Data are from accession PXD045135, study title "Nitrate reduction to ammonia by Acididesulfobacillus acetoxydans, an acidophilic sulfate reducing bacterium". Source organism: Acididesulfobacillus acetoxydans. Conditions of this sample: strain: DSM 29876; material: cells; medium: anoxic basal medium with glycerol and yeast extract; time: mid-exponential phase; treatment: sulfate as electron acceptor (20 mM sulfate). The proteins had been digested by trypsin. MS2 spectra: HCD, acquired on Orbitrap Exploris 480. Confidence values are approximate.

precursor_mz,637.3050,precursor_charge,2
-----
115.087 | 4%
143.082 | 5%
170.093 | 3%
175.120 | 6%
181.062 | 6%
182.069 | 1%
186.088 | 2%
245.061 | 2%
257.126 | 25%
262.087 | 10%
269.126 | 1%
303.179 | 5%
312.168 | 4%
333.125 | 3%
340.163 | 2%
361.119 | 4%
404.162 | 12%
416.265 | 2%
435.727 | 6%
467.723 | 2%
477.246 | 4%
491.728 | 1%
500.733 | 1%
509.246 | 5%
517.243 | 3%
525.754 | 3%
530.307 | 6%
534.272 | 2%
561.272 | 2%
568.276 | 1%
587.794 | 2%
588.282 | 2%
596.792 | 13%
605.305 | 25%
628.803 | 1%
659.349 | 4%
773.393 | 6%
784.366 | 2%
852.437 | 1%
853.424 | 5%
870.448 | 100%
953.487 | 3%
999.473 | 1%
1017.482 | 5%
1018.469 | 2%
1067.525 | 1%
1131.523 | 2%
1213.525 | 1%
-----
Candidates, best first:
  AANM(+15.99)PNENIQR (near certain)
Elemental formula: C50H84N18O19S
Mass error: +5.8 ppm
Bonds covered: 9 of 10
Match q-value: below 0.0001
Source protein: Probable transcriptional regulatory protein DEACI_2344 (DEACI_2344, A0A8S0XXE8)
Position in protein: 58-68
Taxon: Acididesulfobacillus acetoxydans
Observed mass: 1272.595 Da
What each peak is:
y7 870.448
b3 257.126
precursor-CH4SO^2 605.305
b4 404.162
internal NM(+15.99) 262.087
y4 530.307
y7^2 435.727
y1 175.120
y6 773.393
y2 303.179
y8 1017.482
y7-NH3 853.424
y8^2 509.246
b2 143.082
y5 659.349
y8-CH4SO^2 477.246
a2 115.087
y8-CH4SO 953.487
internal ANM(+15.99) 333.125
b4-CH4SO 340.163
y3 416.265
y9 1131.523
internal AN 186.088
y7-H2O 852.437
y8-NH3^2 500.733
y8-H2O 999.473
y9-CH4SO 1067.525
internal PNENI 568.276